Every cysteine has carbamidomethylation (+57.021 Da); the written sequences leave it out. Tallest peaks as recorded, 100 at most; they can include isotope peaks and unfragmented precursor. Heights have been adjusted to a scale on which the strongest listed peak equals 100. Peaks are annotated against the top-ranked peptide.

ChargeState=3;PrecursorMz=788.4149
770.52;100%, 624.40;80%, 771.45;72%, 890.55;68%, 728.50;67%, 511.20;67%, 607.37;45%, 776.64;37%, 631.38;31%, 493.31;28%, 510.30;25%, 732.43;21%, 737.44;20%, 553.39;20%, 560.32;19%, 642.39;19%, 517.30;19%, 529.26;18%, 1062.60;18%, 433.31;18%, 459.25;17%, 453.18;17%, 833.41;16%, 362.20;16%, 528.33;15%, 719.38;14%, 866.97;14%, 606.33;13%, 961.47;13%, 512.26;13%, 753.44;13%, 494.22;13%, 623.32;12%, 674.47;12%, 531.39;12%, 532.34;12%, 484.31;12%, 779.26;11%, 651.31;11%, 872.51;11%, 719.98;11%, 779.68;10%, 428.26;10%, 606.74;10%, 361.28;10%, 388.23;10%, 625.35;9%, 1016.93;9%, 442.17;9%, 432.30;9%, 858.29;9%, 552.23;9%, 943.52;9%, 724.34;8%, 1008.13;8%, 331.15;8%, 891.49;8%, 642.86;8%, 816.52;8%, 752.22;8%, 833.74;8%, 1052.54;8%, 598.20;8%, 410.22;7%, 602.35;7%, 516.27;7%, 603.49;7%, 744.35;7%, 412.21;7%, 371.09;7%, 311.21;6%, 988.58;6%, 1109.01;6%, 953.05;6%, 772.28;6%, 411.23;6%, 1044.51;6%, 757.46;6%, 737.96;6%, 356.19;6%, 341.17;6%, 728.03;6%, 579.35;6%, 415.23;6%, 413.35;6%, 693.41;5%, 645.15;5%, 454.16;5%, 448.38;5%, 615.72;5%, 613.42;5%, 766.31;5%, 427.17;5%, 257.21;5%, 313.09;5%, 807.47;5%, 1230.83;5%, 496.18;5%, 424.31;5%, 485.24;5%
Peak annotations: y3 (331.15); y4 (388.23); y5 (459.25); y6 (560.32); y8 (732.43); y9 (833.41); y10 (890.55); y12 (1062.60); b14++ (651.31); b16++ (737.44); b21++ (953.05); b22++ (988.58); b23++ (1016.93); b24++ (1052.54); y10-H2O (872.51); y11-H2O (943.52); b14-H2O++ (642.39); b23-H2O++ (1008.13); a5 (516.27); y7 or b6 (631.38); b7 or b16-H2O++ (728.50); y20++ or b19++ (866.97); y11 or y22++ (961.47); y10 13C (891.49)
Proposed peptides:
  KVNTTSPTTGAATATAGTTATAGALK (prob. 99%)
Modified residues: none
Molecular formula: C98H171N29O38
Precursor error: -4.7 ppm
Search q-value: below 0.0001
Protein's organism: Prymnesium parvum
Residues whose order the peaks leave open: K1-A14, T15-A16, T19-A20, L25-K26

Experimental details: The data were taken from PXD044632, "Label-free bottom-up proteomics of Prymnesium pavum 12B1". Sample origin: Prymnesium parvum. Sample details: strain: 12B1; material: lyophilized cell pellet; extract: tryptic peptides (urea/SDS lysate). Enzyme used for proteolysis: trypsin. Peptides were fragmented with CID and the spectra were recorded on Orbitrap Fusion. MS2 resolution: low (0.5 m/z tolerance).